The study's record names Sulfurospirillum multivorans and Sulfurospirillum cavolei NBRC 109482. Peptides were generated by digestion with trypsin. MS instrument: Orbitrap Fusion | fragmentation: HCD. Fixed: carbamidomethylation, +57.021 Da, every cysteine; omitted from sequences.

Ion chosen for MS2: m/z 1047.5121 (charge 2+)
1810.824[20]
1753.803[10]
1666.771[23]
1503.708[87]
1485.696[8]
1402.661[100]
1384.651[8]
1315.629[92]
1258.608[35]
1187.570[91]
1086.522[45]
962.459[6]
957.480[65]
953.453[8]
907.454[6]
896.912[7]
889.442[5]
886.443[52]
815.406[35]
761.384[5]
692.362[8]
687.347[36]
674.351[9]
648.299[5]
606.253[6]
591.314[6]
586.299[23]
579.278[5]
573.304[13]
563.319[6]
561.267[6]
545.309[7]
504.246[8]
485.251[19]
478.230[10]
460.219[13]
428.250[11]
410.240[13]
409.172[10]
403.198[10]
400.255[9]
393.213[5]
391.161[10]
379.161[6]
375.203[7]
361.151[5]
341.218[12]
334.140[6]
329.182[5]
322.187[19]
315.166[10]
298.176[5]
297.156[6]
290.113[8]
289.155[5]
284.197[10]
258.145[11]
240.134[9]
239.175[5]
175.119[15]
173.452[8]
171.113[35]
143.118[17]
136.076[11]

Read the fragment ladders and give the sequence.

Precursor record: m/z 1047.5121 | charge 2+ | neutral mass 2093.010 Da.

Reading the y ions from the C-terminus, with water plus a proton (19.018) as the start:
y1 175.119: +156.101 = R
y2 322.187: +147.068 = F
y3 485.251: +163.064 = Y
y4 586.299: +101.048 = T
y5 687.347: +101.048 = T
y6 815.406: +128.059 = Q
y7 886.443: +71.037 = A
y8 957.480: +71.037 = A
y9 1086.522: +129.042 = E
y10 1187.570: +101.048 = T
y11 1258.608: +71.038 = A
y12 1315.629: +57.021 = G
y13 1402.661: +87.032 = S
y14 1503.708: +101.047 = T
y15 1666.771: +163.063 = Y
y16 1753.803: +87.032 = S
y17 1810.824: +57.021 = G
Between the last y ion and the whole peptide (MH+): 283.19 = an unread stretch

Series: b; read from: N-terminus; start: a proton (1.007):
b2 171.113: +170.106 = a mass that would fit A + V, or G + L/I
b3 284.197: +113.084 = L/I
b4 341.218: +57.021 = G
b5 428.250: +87.032 = S
b6 591.314: +163.064 = Y
b7 692.362: +101.048 = T
b? 907.454: +215.092 = a mass that would fit N + T, or Q + S

Putting the steps together: [gap 170.106]LGSYTSGATEAAQTTYFR. This is not a full sequence. Any L could be I.

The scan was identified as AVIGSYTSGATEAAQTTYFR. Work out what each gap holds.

170.106 = AV (calculated 170.106)
Its calculated mass is 2093.007 Da, and the precursor gives 2093.010.

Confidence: 0.99
Matched peaks: {"Imm-Y": 136.08, "a(2)": 143.12, "b(2)": 171.11, "y(1)": 175.12, "internal-IGS-H2O": 240.13, "internal-IGS": 258.15, "b(3)": 284.20, "y(2)": 322.19, "b(4)": 341.22, "a(5)": 400.26, "internal-GSYT": 409.17, "b(5)-H2O": 410.24, "b(5)": 428.25, "y(3)": 485.25, "a(6)": 563.32, "b(6)-H2O": 573.30, "y(4)": 586.30, "b(6)": 591.31, "b(7)-H2O": 674.35, "y(5)": 687.35, "b(7)": 692.36, "b(8)-H2O": 761.38, "y(6)": 815.41, "y(7)": 886.44, "b(10)-H2O": 889.44, "y(17)-H2O++": 896.91, "b(10)": 907.45, "y(18)-H2O++": 953.45, "y(8)": 957.48, "y(18)++": 962.46, "y(9)": 1086.52, "y(10)": 1187.57, "y(11)": 1258.61, "y(12)": 1315.63, "y(13)-H2O": 1384.65, "y(13)": 1402.66, "y(14)-H2O": 1485.70, "y(14)": 1503.71, "y(15)": 1666.77, "y(16)": 1753.80, "y(17)": 1810.82}